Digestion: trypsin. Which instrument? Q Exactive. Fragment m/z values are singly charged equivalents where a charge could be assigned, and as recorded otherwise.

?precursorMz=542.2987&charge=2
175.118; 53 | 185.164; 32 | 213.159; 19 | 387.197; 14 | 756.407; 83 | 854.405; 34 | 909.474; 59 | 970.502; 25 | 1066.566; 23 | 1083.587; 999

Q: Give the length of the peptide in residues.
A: The peptide has 9 residues.

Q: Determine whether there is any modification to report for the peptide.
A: The answer is no.

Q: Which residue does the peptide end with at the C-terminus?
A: Residue: arginine (R).

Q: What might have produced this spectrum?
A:
#1 IVDNVRPDR: almost certain

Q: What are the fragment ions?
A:
175.12 → y(1)
387.20 → y(3)
756.41 → y(6)
970.50 → y(8)
213.16 → b(2)
909.47 → b(8)
854.41 → y(7)-NH3
185.16 → a(2)
1083.59 → parent

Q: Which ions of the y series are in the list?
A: y1, y3, y6 and y8.